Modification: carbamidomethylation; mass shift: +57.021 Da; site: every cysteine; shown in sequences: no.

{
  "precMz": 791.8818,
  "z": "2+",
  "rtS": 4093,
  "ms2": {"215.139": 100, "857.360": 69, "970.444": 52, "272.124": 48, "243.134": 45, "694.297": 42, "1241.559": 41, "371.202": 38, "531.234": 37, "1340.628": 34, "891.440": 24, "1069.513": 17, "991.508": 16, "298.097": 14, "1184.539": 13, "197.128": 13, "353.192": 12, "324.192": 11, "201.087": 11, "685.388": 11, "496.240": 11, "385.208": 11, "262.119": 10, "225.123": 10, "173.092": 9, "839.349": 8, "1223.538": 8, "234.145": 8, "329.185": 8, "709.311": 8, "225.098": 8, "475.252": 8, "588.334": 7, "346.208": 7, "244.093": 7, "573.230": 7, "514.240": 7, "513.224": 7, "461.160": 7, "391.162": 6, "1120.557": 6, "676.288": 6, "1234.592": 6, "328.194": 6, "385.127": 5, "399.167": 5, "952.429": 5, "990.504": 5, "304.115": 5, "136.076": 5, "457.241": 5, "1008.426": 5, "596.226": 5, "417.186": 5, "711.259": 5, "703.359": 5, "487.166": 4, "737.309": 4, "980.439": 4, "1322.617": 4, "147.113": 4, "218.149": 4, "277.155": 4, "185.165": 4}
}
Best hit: EIVGDVLYYCHSK
Probability: 0.99
Mods: only the fixed ones
Monoisotopic mass: 1581.7497 Da
Precursor error: -0.4 ppm
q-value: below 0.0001
From protein: Cystatin domain-containing protein (g.24087, A0A1B6F5A4)
Protein positions: 65-77
Order not shown by the fragments: E1-I2
What each peak is:
136.076: imm Y
147.113: y1
215.139: a2
225.098: int HS
225.123: b2-H2O
234.145: y2
243.134: b2
272.124: int VGD
277.155: int LY
298.097: int CH
324.192: b3-H2O
353.192: y3-H2O
371.202: y3
385.127: int CHS
385.208: int IVGD
461.160: int YCH
487.166: int YYC
496.240: b5-H2O
513.224: y4-H2O
531.234: y4
676.288: y5-H2O
694.297: y5
839.349: y6-H2O
857.360: y6
952.429: y7-H2O
970.444: y7
1069.513: y8
1184.539: y9
1241.559: y10
1322.617: y11-H2O
1340.628: y11
Further peaks fit a co-eluting peptide: EAFNEVSTDLEQAK [z=2] - b2 201.087, y2 218.149, y3 346.208, y4 475.252, y5 588.334, y6 703.359, y8 891.440, y9 990.504

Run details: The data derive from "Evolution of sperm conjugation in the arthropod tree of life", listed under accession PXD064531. Recorded for this sample: organism: Cuerna striata; material: spermatostyles (pooled from several males); extract: SDS-PAGE gel slice, in-gel tryptic digest; fraction: gel slice 2. Digestion enzyme: trypsin. Data were collected on Orbitrap Fusion Lumos.